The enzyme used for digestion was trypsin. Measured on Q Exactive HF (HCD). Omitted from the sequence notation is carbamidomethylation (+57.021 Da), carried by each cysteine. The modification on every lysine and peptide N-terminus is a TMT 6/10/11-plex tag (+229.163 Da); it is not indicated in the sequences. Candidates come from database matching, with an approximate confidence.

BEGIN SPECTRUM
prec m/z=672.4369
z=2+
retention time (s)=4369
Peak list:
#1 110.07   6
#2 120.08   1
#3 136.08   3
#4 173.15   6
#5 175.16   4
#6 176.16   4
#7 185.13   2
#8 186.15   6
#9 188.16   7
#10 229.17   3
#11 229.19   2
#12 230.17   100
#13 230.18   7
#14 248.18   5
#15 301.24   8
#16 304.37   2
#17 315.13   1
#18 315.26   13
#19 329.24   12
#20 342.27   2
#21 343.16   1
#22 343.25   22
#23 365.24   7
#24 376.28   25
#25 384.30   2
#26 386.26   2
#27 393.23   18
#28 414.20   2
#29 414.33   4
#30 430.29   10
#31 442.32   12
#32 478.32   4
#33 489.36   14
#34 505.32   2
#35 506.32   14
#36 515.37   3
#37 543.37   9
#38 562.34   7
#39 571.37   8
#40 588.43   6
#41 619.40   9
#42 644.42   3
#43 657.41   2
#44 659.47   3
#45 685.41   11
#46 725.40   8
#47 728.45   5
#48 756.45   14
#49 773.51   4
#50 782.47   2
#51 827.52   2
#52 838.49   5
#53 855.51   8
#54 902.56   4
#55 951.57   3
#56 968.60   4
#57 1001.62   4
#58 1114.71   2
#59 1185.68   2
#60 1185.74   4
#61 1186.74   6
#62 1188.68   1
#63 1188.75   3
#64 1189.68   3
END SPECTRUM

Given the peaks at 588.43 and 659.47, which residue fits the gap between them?
Peak-to-peak difference 71.04; matches alanine (A), residue mass 71.04.

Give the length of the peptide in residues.
8 amino acid residues.

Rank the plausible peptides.
1. LVENAVLK, probability 0.99

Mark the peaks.
376.28 y1+
489.36 y2+
588.43 y3+
659.47 y4+
773.51 y5+
902.56 y6+
1001.62 y7+
343.25 b1+
442.32 b2+
571.37 b3+
685.41 b4+
756.45 b5+
855.51 b6+
968.60 b7+
838.49 b6-NH3+
951.57 b7-NH3+
315.26 a1+
414.33 a2+
543.37 a3+
657.41 a4+
728.45 a5+
827.52 a6+
315.13 internal ENA
343.16 internal VEN
414.20 internal VENA
230.17 whole tag
Apparently also in the isolation window: YLLYGEK, 2+, precursor 672.40. Ions: y2+ 505.32, b2+ 506.32, y3+ 562.34, b3+ 619.40, y4+ 725.40, b4+ 782.47